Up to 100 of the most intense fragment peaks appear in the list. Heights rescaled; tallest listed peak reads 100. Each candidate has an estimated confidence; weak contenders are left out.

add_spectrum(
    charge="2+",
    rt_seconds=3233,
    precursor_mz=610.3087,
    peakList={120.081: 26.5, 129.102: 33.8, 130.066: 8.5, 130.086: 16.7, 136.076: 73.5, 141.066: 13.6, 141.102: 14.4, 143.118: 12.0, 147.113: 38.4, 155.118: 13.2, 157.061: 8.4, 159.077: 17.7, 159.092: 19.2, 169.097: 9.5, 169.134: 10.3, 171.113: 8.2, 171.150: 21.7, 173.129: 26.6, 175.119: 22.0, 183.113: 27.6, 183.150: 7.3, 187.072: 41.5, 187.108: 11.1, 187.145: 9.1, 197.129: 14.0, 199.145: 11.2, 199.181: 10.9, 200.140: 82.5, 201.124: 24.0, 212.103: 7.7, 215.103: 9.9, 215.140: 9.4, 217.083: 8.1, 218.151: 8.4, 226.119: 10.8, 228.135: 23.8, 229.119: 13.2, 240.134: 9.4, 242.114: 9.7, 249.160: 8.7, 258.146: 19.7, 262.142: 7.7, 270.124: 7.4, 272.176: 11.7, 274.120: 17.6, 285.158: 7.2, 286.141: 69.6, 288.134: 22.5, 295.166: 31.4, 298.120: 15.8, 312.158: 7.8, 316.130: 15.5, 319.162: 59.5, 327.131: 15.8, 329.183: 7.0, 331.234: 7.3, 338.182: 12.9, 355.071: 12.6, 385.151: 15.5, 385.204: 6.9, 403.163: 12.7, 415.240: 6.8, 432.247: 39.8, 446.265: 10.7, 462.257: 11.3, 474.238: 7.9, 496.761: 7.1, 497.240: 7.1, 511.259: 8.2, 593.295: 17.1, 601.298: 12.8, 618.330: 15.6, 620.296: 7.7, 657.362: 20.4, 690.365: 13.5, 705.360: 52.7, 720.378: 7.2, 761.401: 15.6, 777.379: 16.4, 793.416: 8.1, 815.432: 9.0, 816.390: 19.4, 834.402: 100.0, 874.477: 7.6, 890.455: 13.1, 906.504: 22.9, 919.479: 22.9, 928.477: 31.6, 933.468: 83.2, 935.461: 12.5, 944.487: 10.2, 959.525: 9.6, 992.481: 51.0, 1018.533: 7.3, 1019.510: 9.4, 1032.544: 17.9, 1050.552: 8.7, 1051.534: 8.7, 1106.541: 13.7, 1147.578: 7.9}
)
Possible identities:
- NLGNDLM(+15.99)DLAK [0.90]
PTMs: oxidation on M7 | Error: +9.3 ppm | Intensity explained: 20% | Neutral mass: 1218.603 Da
Explained peaks: y1-H2O at 129.102, y1-NH3 at 130.086, y1 at 147.113, a2 at 200.140, y2-NH3 at 201.124, y2 at 218.151, b2 at 228.135, b3 at 285.158, y3 at 331.234, y4 at 446.265, y5 at 593.295, precursor-H2O 2+ at 601.298, y9-CH4SO at 928.477, y8 at 935.461, y9 at 992.481
Likely also present: ADVVESWIGDK, charge 2, m/z 609.81; its peaks: b2 at 187.072, y2 at 262.142, b3 at 286.141, y3 at 319.162, y4 at 432.247, y5 at 618.330, y6 at 705.360, y7 at 834.402, y8 at 933.468, y9 at 1032.544

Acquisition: Digestion of the proteins employed trypsin. The data come from Orbitrap Fusion Lumos.